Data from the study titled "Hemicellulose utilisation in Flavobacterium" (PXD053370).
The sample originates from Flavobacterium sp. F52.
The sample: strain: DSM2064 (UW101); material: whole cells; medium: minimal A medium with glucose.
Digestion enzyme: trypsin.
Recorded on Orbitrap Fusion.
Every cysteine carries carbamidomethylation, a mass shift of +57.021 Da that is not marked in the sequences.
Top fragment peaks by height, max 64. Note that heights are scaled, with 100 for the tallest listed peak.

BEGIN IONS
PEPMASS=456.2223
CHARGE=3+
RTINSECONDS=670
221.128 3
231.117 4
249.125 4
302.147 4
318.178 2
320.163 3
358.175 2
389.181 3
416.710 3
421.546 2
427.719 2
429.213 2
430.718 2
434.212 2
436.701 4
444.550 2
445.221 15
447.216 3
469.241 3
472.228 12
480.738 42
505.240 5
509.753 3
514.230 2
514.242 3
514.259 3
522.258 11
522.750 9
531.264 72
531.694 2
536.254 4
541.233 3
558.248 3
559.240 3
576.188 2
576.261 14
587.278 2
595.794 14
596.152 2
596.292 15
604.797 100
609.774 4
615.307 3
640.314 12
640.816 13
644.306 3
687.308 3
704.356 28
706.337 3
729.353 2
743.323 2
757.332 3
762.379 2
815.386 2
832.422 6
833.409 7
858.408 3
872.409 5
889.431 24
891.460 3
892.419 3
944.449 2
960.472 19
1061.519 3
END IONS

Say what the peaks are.
y3 (318.178); y4 (447.216); y5 (576.261); y6 (704.356); y7^2+ (416.710); y8 (889.431); y8^2+ (445.221); y9 (960.472); y9^2+ (480.738); y10 (1061.519); y10^2+ (531.264); y11^2+ (604.797); y12^2+ (640.314); y5-H2O (558.248); y5-NH3 (559.240); y7-NH3 (815.386); y8-NH3 (872.409); y9-NH3^2+ (472.228); y10-H2O^2+ (522.258); y10-NH3^2+ (522.750); y11-H2O^2+ (595.794); b4-H2O (389.181); int. FT-CO (221.128); int. FT (249.125); y11-H2O^2+ iso1 (596.292); y12^2+ iso1 (640.816)

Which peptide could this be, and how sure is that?
SAFTAGQKEENGK, probability 0.99

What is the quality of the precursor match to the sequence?
Computed m/z 456.2248, giving -5.4 ppm error.

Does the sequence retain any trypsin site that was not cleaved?
Yes; the enzyme missed 1, after K8.

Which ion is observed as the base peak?
Peak at m/z 604.797, assigned y11^2+: the last 11 residues (FTAGQKEENGK), charge 2+.